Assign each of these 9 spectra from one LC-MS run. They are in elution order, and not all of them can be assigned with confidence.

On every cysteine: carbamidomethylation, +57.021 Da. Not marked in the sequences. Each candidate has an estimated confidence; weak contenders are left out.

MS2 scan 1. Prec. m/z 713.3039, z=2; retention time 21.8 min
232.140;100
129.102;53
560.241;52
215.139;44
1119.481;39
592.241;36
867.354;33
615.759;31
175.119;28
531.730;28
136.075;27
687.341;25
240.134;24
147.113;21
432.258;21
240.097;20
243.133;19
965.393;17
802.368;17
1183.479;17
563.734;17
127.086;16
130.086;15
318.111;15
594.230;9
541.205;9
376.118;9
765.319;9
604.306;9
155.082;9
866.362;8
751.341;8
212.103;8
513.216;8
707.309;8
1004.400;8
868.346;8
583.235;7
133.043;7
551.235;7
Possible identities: {"IEGPM[+31.9898]DM[+15.9949]GDREK": 0.90}
Theoretical neutral mass: 1424.5912 Da | Backbone bonds with an ion: 7 of 11 | Protein: methylaspartate ammonia-lyase (TDE_2235, Q73KI3) | Location: 272-283 | Species: Treponema denticola
Assignments: {"129.102": "y1-H2O", "130.086": "y1-NH3", "147.113": "y1", "215.139": "a2", "243.133": "b2", "318.111": "internal GPM[+31.9898]", "376.118": "internal PM[+31.9898]D", "432.258": "y3", "531.730": "y9-CH4SO++", "560.241": "b5", "563.734": "y9++", "583.235": "y10-H2O++", "592.241": "y10++", "604.306": "y5", "687.341": "y6-CH4SO", "751.341": "y6", "802.368": "y7-CH4SO", "866.362": "y7", "1119.481": "y10-CH4SO", "1183.479": "y10"}

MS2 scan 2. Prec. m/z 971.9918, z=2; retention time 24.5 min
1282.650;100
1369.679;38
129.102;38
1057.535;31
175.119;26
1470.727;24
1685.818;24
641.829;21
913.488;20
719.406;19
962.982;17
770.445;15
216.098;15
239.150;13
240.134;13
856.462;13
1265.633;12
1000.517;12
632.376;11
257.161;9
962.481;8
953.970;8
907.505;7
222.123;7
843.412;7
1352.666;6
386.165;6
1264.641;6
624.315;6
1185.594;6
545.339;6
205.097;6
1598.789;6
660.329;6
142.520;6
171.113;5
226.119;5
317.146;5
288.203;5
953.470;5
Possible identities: {"KQSQTSPQGSGHSSGSILR picked at isotope +1": 0.99}
Theoretical neutral mass: 1940.9664 Da | Backbone bonds with an ion: 15 of 18 | Protein: Chemotaxis protein CheA (cheA, F7IW68) | Location: 325-343 | Species: Treponema denticola
Assignments: {"175.119": "y1", "216.098": "internal QS", "226.119": "internal PQ", "239.150": "b2-H2O", "240.134": "b2-NH3", "257.161": "b2", "288.203": "y2", "317.146": "internal SQT", "545.339": "y5", "632.376": "y6", "641.829": "y13++", "660.329": "b6", "719.406": "y7", "843.412": "y17++", "856.462": "y8", "913.488": "y9", "962.481": "precursor-H2O++", "962.982": "precursor-NH3++", "1000.517": "y10", "1057.535": "y11", "1185.594": "y12", "1264.641": "y13-H2O", "1265.633": "y13-NH3", "1282.650": "y13", "1352.666": "y14-NH3", "1369.679": "y14", "1470.727": "y15", "1598.789": "y16", "1685.818": "y17"}

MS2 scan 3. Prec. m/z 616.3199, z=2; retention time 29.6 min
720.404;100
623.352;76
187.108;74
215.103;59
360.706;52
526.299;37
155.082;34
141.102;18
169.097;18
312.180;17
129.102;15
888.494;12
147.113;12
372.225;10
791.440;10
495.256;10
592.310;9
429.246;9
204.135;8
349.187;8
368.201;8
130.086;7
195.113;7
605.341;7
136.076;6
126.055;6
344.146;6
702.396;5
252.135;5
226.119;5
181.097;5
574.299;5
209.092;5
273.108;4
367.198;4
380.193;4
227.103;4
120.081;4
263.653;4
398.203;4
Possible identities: {"AE[+14.0157]EPAPPPGPQK": 0.85, "another sequence or form": 0.15}
Theoretical neutral mass: 1230.6245 Da | Backbone bonds with an ion: 9 of 11 | Protein: Surface antigen, putative (TDE_2735, Q73J41) | Location: 32-43 | Species: Treponema denticola
Assignments: {"129.102": "y1-H2O", "130.086": "y1-NH3", "141.102": "internal PA-CO", "147.113": "y1", "155.082": "internal PG", "169.097": "internal PA", "187.108": "a2", "195.113": "internal PP", "209.092": "internal EP-H2O", "215.103": "b2", "226.119": "internal PQ", "227.103": "internal EP", "252.135": "internal PPG", "273.108": "internal E[+14.0157]E", "312.180": "y6++", "344.146": "b3", "349.187": "internal PPPG", "360.706": "y7++", "372.225": "y3", "380.193": "internal PGPQ", "429.246": "y4", "526.299": "y5", "574.299": "internal PPPGPQ", "623.352": "y6", "720.404": "y7", "791.440": "y8", "888.494": "y9"}

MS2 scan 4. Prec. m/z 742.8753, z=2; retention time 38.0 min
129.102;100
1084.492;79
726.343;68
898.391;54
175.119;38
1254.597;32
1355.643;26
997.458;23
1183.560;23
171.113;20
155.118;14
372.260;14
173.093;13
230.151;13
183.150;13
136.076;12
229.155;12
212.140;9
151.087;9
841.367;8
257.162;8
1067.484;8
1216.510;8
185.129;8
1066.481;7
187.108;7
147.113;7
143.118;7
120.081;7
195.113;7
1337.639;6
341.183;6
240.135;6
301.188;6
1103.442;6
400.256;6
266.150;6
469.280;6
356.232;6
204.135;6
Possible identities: {"KTAVSVGDSFSTER picked at isotope +1": 0.99}
Theoretical neutral mass: 1482.7314 Da | Backbone bonds with an ion: 9 of 13 | Protein: Modulator of DNA gyrase family protein (TDE_1309, Q73N47) | Location: 46-59 | Species: Treponema denticola
Assignments: {"120.081": "F immonium", "143.118": "internal AV-CO", "171.113": "internal AV", "173.093": "internal TA", "175.119": "y1", "187.108": "internal VS", "212.140": "b2-H2O", "230.151": "b2", "301.188": "b3", "372.260": "a4", "400.256": "b4", "469.280": "b5-H2O", "726.343": "y6", "841.367": "y7", "898.391": "y8", "997.458": "y9", "1066.481": "y10-H2O", "1067.484": "y10-H2O M+1", "1084.492": "y10", "1183.560": "y11", "1254.597": "y12", "1337.639": "y13-H2O", "1355.643": "y13"}

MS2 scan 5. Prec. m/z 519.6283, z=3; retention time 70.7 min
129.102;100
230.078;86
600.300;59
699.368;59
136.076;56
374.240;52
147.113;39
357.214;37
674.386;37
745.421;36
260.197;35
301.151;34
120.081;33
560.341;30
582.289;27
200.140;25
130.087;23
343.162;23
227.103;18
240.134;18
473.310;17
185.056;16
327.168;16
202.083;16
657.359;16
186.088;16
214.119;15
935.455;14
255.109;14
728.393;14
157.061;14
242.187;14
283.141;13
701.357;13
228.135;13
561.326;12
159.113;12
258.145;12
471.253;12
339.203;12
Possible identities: {"N[+0.9840]NIKEVIANSVNLK": 0.65, "NN[+0.9840]IKEVIANSVNLK": 0.35}
Protein: Outer membrane protein beta-barrel domain-containing protein (TDE_2673, Q73JA2) | Location: 215-228 | Species: Treponema denticola
Assignments, assuming the first: {"129.102": "y1-H2O", "130.087": "y1-NH3", "147.113": "y1", "186.088": "internal AN", "200.140": "internal NI-CO", "202.083": "a2", "214.119": "internal VN", "228.135": "internal NI", "230.078": "b2", "240.134": "internal KE-H2O", "242.187": "y2-H2O", "258.145": "internal KE", "260.197": "y2", "283.141": "internal NSV-H2O", "301.151": "internal NSV", "343.162": "b3", "357.214": "y3-NH3", "374.240": "y3", "471.253": "b4", "473.310": "y4", "560.341": "y5", "582.289": "b5-H2O", "600.300": "b5", "657.359": "y6-NH3", "674.386": "y6", "699.368": "b6", "728.393": "y7-NH3", "745.421": "y7"}

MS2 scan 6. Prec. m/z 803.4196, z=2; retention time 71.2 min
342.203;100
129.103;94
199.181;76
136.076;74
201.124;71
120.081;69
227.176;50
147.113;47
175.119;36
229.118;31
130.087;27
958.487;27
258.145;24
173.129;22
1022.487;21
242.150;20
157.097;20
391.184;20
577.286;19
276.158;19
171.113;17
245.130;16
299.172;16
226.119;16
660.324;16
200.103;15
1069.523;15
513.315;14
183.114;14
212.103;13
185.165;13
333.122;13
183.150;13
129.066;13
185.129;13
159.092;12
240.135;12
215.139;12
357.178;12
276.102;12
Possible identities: {"LLDIQGLQM[+15.9949]SVDEK picked at isotope +1": 0.99}
Theoretical neutral mass: 1603.8127 Da | Backbone bonds with an ion: 7 of 13 | Protein: FeS assembly ATPase SufC (sufC, Q73PX9) | Location: 3-16 | Species: Treponema denticola
Assignments: {"129.103": "y1-H2O", "130.087": "y1-NH3", "147.113": "y1", "199.181": "a2", "227.176": "b2", "258.145": "y2-H2O", "276.158": "y2", "299.172": "internal IQG", "342.203": "b3", "357.178": "internal DIQ", "391.184": "y3", "577.286": "y5", "660.324": "y6-CH4SO", "958.487": "y9-CH4SO", "1022.487": "y9"}

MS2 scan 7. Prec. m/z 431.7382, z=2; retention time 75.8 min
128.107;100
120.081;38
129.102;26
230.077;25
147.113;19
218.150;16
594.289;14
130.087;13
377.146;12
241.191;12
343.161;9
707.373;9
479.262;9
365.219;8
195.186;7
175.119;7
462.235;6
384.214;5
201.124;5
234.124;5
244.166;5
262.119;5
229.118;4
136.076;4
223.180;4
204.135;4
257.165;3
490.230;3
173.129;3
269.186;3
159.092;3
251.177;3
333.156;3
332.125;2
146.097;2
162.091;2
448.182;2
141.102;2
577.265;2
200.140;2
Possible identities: {"[+42.0106]-ILDNFAK": 0.90}
Theoretical neutral mass: 861.4596 Da | Backbone bonds with an ion: 6 of 6 | Protein: Large ribosomal subunit protein uL4 (rplD, P61070) | Location: 141-147 | Species: Treponema denticola
Assignments: {"120.081": "F immonium", "128.107": "a1", "129.102": "y1-H2O", "130.087": "y1-NH3", "147.113": "y1", "200.140": "y2-H2O", "201.124": "y2-NH3", "218.150": "y2", "229.118": "internal LD", "230.077": "internal DN", "234.124": "internal NF-CO", "241.191": "a2", "251.177": "b2-H2O", "262.119": "internal NF", "269.186": "b2", "333.156": "internal NFA", "343.161": "internal LDN", "365.219": "y3", "377.146": "internal DNF", "384.214": "b3", "448.182": "internal DNFA", "462.235": "y4-NH3", "479.262": "y4", "490.230": "internal LDNF", "577.265": "y5-NH3", "594.289": "y5", "707.373": "y6"}

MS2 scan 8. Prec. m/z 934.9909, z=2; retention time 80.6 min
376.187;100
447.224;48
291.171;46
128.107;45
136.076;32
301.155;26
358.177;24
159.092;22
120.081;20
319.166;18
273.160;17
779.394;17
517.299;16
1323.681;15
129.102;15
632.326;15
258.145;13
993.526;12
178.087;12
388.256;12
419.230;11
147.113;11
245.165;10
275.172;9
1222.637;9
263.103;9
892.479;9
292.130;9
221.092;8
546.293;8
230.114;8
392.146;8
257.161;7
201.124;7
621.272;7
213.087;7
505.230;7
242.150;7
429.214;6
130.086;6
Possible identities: {"[+42.0106]-LYGAVTTQTLFDELQK": 0.85, "another sequence or form": 0.15}
Theoretical neutral mass: 1867.9567 Da | Backbone bonds with an ion: 13 of 15 | Protein: Large ribosomal subunit protein bL9 (rplI, Q73M35) | Location: 89-104 | Species: Treponema denticola
Assignments: {"120.081": "F immonium", "128.107": "a1", "129.102": "y1-H2O", "130.086": "y1-NH3", "136.076": "Y immonium", "147.113": "y1", "201.124": "internal VT", "221.092": "internal YG", "230.114": "internal TQ", "242.150": "internal LQ", "257.161": "y2-H2O", "258.145": "y2-NH3", "263.103": "internal FD", "275.172": "y2", "291.171": "a2", "292.130": "internal YGA", "301.155": "b2-H2O", "319.166": "b2", "358.177": "b3-H2O", "376.187": "b3", "388.256": "y3", "392.146": "internal FDE", "419.230": "a4", "429.214": "b4-H2O", "447.224": "b4", "505.230": "internal LFDE", "517.299": "y4", "546.293": "b5", "632.326": "y5", "779.394": "y6", "892.479": "y7", "993.526": "y8", "1222.637": "y10", "1323.681": "y11"}

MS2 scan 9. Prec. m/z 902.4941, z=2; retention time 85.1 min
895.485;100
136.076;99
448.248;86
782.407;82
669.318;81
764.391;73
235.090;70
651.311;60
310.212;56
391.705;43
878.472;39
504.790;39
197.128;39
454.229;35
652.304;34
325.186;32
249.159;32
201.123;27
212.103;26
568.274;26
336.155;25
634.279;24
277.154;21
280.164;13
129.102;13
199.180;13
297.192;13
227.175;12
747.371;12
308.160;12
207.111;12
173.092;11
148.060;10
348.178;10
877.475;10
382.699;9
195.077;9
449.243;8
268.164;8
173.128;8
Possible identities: {"[+26.0157]-QGLENTLLLLTAYISE": 0.90}
Theoretical neutral mass: 1802.9666 Da | Backbone bonds with an ion: 10 of 15 | Protein: Uncharacterized protein (TDE_2439, Q73JP3) | Location: 348-363 | Species: Treponema denticola
Assignments: {"136.076": "Y immonium", "148.060": "y1", "173.092": "internal TA", "173.128": "internal IS-CO", "195.077": "b2-NH3", "199.180": "internal LL-CO", "201.123": "internal IS", "212.103": "b2", "227.175": "internal LL", "235.090": "y2", "249.159": "internal YI-CO", "277.154": "internal YI", "297.192": "a3", "308.160": "b3-NH3", "325.186": "b3", "336.155": "internal TAY", "348.178": "y3", "454.229": "b4", "568.274": "b5", "651.311": "b6-H2O", "669.318": "b6", "764.391": "b7-H2O", "782.407": "b7", "877.475": "b8-H2O", "895.485": "b8"}

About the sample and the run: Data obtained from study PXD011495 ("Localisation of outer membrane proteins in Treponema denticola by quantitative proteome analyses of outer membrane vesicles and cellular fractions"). The sample was sourced from Treponema denticola ATCC 35405. Recorded for this sample: strain: ATCC 35405. Proteolysis was carried out with trypsin. The mass spectrometer used was Q Exactive, with HCD as the fragmentation method.